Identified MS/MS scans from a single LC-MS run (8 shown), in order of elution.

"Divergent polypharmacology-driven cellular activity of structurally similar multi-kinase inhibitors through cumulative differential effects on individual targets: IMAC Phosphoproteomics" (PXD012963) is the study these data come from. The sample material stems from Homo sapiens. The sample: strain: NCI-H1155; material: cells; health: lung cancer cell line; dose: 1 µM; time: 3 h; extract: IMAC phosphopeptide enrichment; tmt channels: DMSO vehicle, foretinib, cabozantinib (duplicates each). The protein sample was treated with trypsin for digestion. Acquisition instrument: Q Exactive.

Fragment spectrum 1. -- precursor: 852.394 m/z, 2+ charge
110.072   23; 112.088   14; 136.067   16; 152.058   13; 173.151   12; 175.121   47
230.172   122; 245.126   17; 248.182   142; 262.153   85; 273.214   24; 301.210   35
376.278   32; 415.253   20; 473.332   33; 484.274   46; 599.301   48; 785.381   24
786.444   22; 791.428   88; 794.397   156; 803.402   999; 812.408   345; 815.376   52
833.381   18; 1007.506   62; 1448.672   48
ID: [TMT6plex]-ANS[Phospho]DTDLVTSESR [99%]
Protein: E3 ubiquitin-protein ligase HECW2 (HECW2, Q9P2P5)
Order taken from the database: S3-D4, T5-D6, L7-E11
Interpreted peaks:
110.072   23 <?>; 112.088   14 <immonium R-NH3>; 136.067   16 <?>; 152.058   13 <?>; 173.151   12 <?>; 175.121   47 <y_1>
230.172   122 <intact tag>; 245.126   17 <y_2-NH3>; 248.182   142 <?>; 262.153   85 <y_2>; 273.214   24 <a_1>; 301.210   35 <b_1>
376.278   32 <?>; 415.253   20 <b_2>; 473.332   33 <?>; 484.274   46 <b_3-H3PO4>; 599.301   48 <b_4-H3PO4>; 785.381   24 <?>
786.444   22 <?>; 791.428   88 <y_7>; 794.397   156 <?>; 803.402   999 <precursor-H3PO4 2+>; 812.408   345 <?>; 815.376   52 <b_6-H3PO4>
833.381   18 <?>; 1007.506   62 <y_9>; 1448.672   48 <?>

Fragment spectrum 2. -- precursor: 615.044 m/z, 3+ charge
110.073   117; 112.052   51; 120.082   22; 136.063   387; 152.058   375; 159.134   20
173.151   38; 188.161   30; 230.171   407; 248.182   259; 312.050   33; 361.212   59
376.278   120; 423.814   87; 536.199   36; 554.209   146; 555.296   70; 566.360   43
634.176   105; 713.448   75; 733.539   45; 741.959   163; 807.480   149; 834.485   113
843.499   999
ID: [TMT6plex]-MGHALEEIK[TMT6plex]K[TMT6plex] [99%]
Protein: KH domain-containing, RNA-binding, signal transduction-associated protein 3 (KHDRBS3, O75525)
Order taken from the database: A4-E7
Interpreted peaks:
110.073   117 <immonium H>; 112.052   51 <?>; 120.082   22 <?>; 136.063   387 <?>; 152.058   375 <?>; 159.134   20 <?>
173.151   38 <?>; 188.161   30 <?>; 230.171   407 <intact tag>; 248.182   259 <?>; 312.050   33 <?>; 361.212   59 <b_1>
376.278   120 <y_1>; 423.814   87 <y_3 2+>; 536.199   36 <?>; 554.209   146 <?>; 555.296   70 <b_3>; 566.360   43 <?>
634.176   105 <?>; 713.448   75 <y_8 2+>; 733.539   45 <y_2>; 741.959   163 <y_9 2+>; 807.480   149 <?>; 834.485   113 <?>
843.499   999 <?>

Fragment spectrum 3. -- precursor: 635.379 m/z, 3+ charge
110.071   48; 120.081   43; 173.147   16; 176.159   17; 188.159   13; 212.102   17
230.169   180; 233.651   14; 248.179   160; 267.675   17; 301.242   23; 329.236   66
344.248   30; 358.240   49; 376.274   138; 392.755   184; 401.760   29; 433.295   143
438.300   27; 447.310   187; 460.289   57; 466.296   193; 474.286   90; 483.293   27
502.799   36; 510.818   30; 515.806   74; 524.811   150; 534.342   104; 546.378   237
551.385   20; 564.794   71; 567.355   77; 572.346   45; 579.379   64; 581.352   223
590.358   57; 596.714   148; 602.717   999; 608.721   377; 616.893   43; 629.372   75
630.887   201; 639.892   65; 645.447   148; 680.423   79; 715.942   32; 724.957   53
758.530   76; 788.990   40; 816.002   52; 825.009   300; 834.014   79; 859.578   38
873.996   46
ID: [TMT6plex]-QK[TMT6plex]S[Phospho]YTLVVAK[TMT6plex] [95%]
Protein: Band 4.1-like protein 2 (EPB41L2, O43491)
Order taken from the database: Q1-Y4
Interpreted peaks:
110.071   48 <?>; 120.081   43 <?>; 173.147   16 <?>; 176.159   17 <?>; 188.159   13 <?>; 212.102   17 <?>
230.169   180 <intact tag>; 233.651   14 <?>; 248.179   160 <?>; 267.675   17 <?>; 301.242   23 <?>; 329.236   66 <?>
344.248   30 <?>; 358.240   49 <?>; 376.274   138 <y_1>; 392.755   184 <b_3-H3PO4 2+>; 401.760   29 <?>; 433.295   143 <?>
438.300   27 <?>; 447.310   187 <y_2>; 460.289   57 <?>; 466.296   193 <?>; 474.286   90 <b_4-H3PO4 2+>; 483.293   27 <?>
502.799   36 <?>; 510.818   30 <?>; 515.806   74 <?>; 524.811   150 <b_5-H3PO4 2+>; 534.342   104 <?>; 546.378   237 <y_3>
551.385   20 <?>; 564.794   71 <b_5-H2O 2+>; 567.355   77 <?>; 572.346   45 <?>; 579.379   64 <?>; 581.352   223 <b_6-H3PO4 2+>
590.358   57 <?>; 596.714   148 <?>; 602.717   999 <precursor-H3PO4 3+>; 608.721   377 <?>; 616.893   43 <?>; 629.372   75 <precursor-H2O 3+>
630.887   201 <b_7-H3PO4 2+>; 639.892   65 <?>; 645.447   148 <y_4>; 680.423   79 <b_8-H3PO4 2+>; 715.942   32 <b_9-H3PO4 2+>; 724.957   53 <y_9-H3PO4 2+>
758.530   76 <y_5>; 788.990   40 <?>; 816.002   52 <?>; 825.009   300 <?>; 834.014   79 <?>; 859.578   38 <y_6>
873.996   46 <?>

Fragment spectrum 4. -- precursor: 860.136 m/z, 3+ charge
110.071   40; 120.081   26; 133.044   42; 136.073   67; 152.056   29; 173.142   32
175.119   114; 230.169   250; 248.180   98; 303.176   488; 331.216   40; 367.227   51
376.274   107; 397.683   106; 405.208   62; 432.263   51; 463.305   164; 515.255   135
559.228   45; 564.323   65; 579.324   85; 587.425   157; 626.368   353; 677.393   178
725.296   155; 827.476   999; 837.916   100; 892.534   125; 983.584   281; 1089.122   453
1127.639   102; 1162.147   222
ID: [TMT6plex]-K[TMT6plex]PSGSPDLWK[TMT6plex]LS[Phospho]PDQR [90%]
Protein: Chromosome alignment-maintaining phosphoprotein 1 (CHAMP1, Q96JM3)
Order taken from the database: P2-D7, L8-K10, L11-S12, P13-D14
Interpreted peaks:
110.071   40 <?>; 120.081   26 <?>; 133.044   42 <?>; 136.073   67 <?>; 152.056   29 <?>; 173.142   32 <?>
175.119   114 <y_1>; 230.169   250 <intact tag>; 248.180   98 <?>; 303.176   488 <y_2>; 331.216   40 <?>; 367.227   51 <?>
376.274   107 <?>; 397.683   106 <?>; 405.208   62 <?>; 432.263   51 <?>; 463.305   164 <?>; 515.255   135 <y_4>
559.228   45 <?>; 564.323   65 <b_7 2+>; 579.324   85 <?>; 587.425   157 <b_1>; 626.368   353 <?>; 677.393   178 <y_9-H3PO4 2+>
725.296   155 <?>; 827.476   999 <precursor-H3PO4 3+>; 837.916   100 <?>; 892.534   125 <b_10 2+>; 983.584   281 <b_12-H3PO4 2+>; 1089.122   453 <?>
1127.639   102 <b_7>; 1162.147   222 <?>

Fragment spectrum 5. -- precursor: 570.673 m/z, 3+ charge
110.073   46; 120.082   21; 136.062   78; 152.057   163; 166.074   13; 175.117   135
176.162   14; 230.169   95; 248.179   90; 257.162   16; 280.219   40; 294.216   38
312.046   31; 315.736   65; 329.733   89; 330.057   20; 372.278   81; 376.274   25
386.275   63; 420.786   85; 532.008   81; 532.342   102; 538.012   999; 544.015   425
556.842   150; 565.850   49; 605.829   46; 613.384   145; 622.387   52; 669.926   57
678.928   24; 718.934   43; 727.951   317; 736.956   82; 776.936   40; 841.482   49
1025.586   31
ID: [TMT6plex]-K[TMT6plex]AIS[Phospho]SANLLVR [90%]; or [TMT6plex]-K[TMT6plex]AISS[Phospho]ANLLVR [10%]
Same sequence; the site is what is uncertain.
Protein: Echinoderm microtubule-associated protein-like 3 (EML3, Q32P44)
Order taken from the database: S4-N7, L8-V10
Interpreted peaks, taking the likeliest candidate:
110.073   46 <?>; 120.082   21 <?>; 136.062   78 <?>; 152.057   163 <?>; 166.074   13 <?>; 175.117   135 <y_1>
176.162   14 <?>; 230.169   95 <intact tag>; 248.179   90 <?>; 257.162   16 <y_2-NH3>; 280.219   40 <?>; 294.216   38 <b_1 2+>
312.046   31 <?>; 315.736   65 <?>; 329.733   89 <b_2 2+>; 330.057   20 <?>; 372.278   81 <?>; 376.274   25 <?>
386.275   63 <b_3 2+>; 420.786   85 <b_4-H3PO4 2+>; 532.008   81 <?>; 532.342   102 <?>; 538.012   999 <precursor-H3PO4 3+>; 544.015   425 <?>
556.842   150 <b_7-H3PO4 2+>; 565.850   49 <?>; 605.829   46 <b_7 2+>; 613.384   145 <b_8-H3PO4 2+>; 622.387   52 <?>; 669.926   57 <b_9-H3PO4 2+>
678.928   24 <?>; 718.934   43 <?>; 727.951   317 <?>; 736.956   82 <?>; 776.936   40 <?>; 841.482   49 <y_8-H3PO4>
1025.586   31 <?>

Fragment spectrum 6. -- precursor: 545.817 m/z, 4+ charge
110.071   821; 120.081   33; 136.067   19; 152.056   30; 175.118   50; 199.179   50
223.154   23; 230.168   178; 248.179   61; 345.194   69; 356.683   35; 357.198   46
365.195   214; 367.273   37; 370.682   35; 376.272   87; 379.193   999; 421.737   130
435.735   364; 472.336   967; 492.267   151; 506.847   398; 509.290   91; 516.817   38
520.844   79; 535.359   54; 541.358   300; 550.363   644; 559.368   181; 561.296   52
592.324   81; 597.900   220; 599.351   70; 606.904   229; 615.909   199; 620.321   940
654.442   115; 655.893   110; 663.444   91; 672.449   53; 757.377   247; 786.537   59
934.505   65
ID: [TMT6plex]-DFQHLISS[Phospho]PLK[TMT6plex]K[TMT6plex] [95%]
Protein: Transcription termination factor 1 (TTF1, Q15361)
Order taken from the database: S7-S8, P9-K11
Interpreted peaks:
110.071   821 <immonium H>; 120.081   33 <immonium F>; 136.067   19 <?>; 152.056   30 <?>; 175.118   50 <?>; 199.179   50 <?>
223.154   23 <?>; 230.168   178 <intact tag>; 248.179   61 <?>; 345.194   69 <b_1>; 356.683   35 <?>; 357.198   46 <?>
365.195   214 <?>; 367.273   37 <?>; 370.682   35 <b_4-NH3 2+>; 376.272   87 <y_1>; 379.193   999 <b_4 2+>; 421.737   130 <?>
435.735   364 <b_5 2+>; 472.336   967 <y_4 2+>; 492.267   151 <b_2>; 506.847   398 <y_5-H3PO4 2+>; 509.290   91 <?>; 516.817   38 <?>
520.844   79 <?>; 535.359   54 <?>; 541.358   300 <?>; 550.363   644 <y_6-H3PO4 2+>; 559.368   181 <?>; 561.296   52 <?>
592.324   81 <a_3>; 597.900   220 <?>; 599.351   70 <y_6 2+>; 606.904   229 <y_7-H3PO4 2+>; 615.909   199 <?>; 620.321   940 <b_3>
654.442   115 <?>; 655.893   110 <y_7 2+>; 663.444   91 <y_8-H3PO4 2+>; 672.449   53 <?>; 757.377   247 <b_4>; 786.537   59 <?>
934.505   65 <?>

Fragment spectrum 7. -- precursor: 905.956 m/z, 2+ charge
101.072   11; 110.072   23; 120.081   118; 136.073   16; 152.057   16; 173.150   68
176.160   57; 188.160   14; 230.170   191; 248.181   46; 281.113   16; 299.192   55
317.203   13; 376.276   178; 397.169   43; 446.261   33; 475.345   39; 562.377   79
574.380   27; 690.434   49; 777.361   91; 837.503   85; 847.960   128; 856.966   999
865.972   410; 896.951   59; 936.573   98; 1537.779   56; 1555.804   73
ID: [TMT6plex]-S[Phospho]FSEDVFQSVK[TMT6plex] [90%]; or [TMT6plex]-SFS[Phospho]EDVFQSVK[TMT6plex] [10%]
Same sequence; the site is what is uncertain.
Protein: A-kinase anchor protein 11 (AKAP11, Q9UKA4)
Order taken from the database: F2-D5
Interpreted peaks, taking the likeliest candidate:
101.072   11 <immonium Q>; 110.072   23 <?>; 120.081   118 <immonium F>; 136.073   16 <?>; 152.057   16 <?>; 173.150   68 <?>
176.160   57 <?>; 188.160   14 <?>; 230.170   191 <intact tag>; 248.181   46 <?>; 281.113   16 <?>; 299.192   55 <?>
317.203   13 <?>; 376.276   178 <y_1>; 397.169   43 <b_1>; 446.261   33 <b_2-H3PO4>; 475.345   39 <y_2>; 562.377   79 <y_3>
574.380   27 <?>; 690.434   49 <y_4>; 777.361   91 <b_5-H3PO4>; 837.503   85 <y_5>; 847.960   128 <?>; 856.966   999 <precursor-H3PO4 2+>
865.972   410 <?>; 896.951   59 <precursor-H2O 2+>; 936.573   98 <y_6>; 1537.779   56 <?>; 1555.804   73 <?>

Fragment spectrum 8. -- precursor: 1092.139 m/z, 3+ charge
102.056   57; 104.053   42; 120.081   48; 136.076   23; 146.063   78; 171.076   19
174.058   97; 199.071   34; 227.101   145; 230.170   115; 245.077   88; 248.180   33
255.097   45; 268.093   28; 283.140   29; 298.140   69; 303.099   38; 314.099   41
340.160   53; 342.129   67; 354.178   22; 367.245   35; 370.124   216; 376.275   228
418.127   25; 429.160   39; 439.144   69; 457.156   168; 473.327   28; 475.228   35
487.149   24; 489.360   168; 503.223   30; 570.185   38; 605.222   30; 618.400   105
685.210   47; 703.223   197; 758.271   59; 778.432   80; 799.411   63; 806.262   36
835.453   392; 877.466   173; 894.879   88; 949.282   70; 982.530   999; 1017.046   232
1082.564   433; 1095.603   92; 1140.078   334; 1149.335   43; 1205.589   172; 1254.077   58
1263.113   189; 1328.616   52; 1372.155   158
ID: [Acetyl]-MEDSM[Oxidation]DMDMS[Phospho]PLRPQNYLFGC[Carbamidomethyl]ELK[TMT6plex] [99%]
Protein: Nucleophosmin (NPM1, P06748)
Order taken from the database: S4-L12, P14-Y17
Interpreted peaks:
102.056   57 <immonium E>; 104.053   42 <immonium M>; 120.081   48 <immonium F>; 136.076   23 <immonium Y>; 146.063   78 <a_1>; 171.076   19 <?>
174.058   97 <b_1>; 199.071   34 <?>; 227.101   145 <?>; 230.170   115 <intact tag>; 245.077   88 <internal-ED>; 248.180   33 <?>
255.097   45 <?>; 268.093   28 <?>; 283.140   29 <?>; 298.140   69 <?>; 303.099   38 <b_2>; 314.099   41 <?>
340.160   53 <internal-PQN>; 342.129   67 <?>; 354.178   22 <?>; 367.245   35 <internal-PLR>; 370.124   216 <?>; 376.275   228 <y_1>
418.127   25 <b_3>; 429.160   39 <?>; 439.144   69 <?>; 457.156   168 <?>; 473.327   28 <?>; 475.228   35 <?>
487.149   24 <b_4-H2O>; 489.360   168 <y_2>; 503.223   30 <internal-PQNY>; 570.185   38 <?>; 605.222   30 <?>; 618.400   105 <y_3>
685.210   47 <?>; 703.223   197 <b_6-CH4SO>; 758.271   59 <?>; 778.432   80 <y_4>; 799.411   63 <y_11 2+>; 806.262   36 <?>
835.453   392 <y_5>; 877.466   173 <y_12 2+>; 894.879   88 <?>; 949.282   70 <?>; 982.530   999 <y_6>; 1017.046   232 <y_15-H3PO4 2+>
1082.564   433 <y_16-H3PO4 2+>; 1095.603   92 <y_7>; 1140.078   334 <y_17-H3PO4 2+>; 1149.335   43 <?>; 1205.589   172 <y_18-H3PO4 2+>; 1254.077   58 <?>
1263.113   189 <y_19-H3PO4 2+>; 1328.616   52 <?>; 1372.155   158 <?>